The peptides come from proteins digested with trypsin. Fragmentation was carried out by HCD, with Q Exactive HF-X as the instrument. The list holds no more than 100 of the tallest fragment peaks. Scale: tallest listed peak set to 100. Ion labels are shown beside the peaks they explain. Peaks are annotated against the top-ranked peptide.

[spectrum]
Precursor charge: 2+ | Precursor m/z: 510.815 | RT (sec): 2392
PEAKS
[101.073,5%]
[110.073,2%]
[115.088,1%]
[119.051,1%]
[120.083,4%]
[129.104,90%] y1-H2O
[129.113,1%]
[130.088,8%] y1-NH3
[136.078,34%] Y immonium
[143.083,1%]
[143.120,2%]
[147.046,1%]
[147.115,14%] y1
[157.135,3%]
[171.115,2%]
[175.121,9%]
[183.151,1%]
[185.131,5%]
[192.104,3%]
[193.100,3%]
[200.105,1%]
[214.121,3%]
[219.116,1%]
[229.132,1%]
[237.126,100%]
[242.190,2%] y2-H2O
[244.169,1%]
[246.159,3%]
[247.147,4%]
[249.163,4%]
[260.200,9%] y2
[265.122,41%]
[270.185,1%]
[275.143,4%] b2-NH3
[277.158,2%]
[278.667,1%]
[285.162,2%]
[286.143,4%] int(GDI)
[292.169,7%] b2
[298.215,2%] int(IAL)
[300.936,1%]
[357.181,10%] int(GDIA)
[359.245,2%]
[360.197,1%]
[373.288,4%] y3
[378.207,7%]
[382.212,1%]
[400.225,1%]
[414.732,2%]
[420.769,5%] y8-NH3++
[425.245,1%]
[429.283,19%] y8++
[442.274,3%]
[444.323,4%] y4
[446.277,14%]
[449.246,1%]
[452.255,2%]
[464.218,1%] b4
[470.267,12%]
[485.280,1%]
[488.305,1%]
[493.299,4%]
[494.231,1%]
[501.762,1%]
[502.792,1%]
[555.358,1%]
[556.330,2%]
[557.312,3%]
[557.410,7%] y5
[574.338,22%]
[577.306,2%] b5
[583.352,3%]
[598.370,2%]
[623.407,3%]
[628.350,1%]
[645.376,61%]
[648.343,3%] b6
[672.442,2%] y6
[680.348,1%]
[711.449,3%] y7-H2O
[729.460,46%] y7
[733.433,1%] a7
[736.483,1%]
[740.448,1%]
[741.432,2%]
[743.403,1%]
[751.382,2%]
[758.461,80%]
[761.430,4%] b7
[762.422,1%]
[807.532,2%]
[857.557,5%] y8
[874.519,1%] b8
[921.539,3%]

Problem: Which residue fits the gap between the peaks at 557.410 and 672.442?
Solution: The residue mass of aspartate (D) is 115.027, which matches the gap of 115.032.

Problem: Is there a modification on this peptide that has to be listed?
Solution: No, none to report.

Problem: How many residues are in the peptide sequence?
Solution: It contains 9 residues.

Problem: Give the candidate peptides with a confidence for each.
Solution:
- YKGDIALLK [confident]
Probable co-eluting peptide: TYLAQSLAR/2 at m/z 511.79, with y1 175.12, y2 246.16, b2 265.12, y3 359.25, b3 378.21, y4 446.28, b4 449.25, y5 574.34, y6 645.38, y7 758.46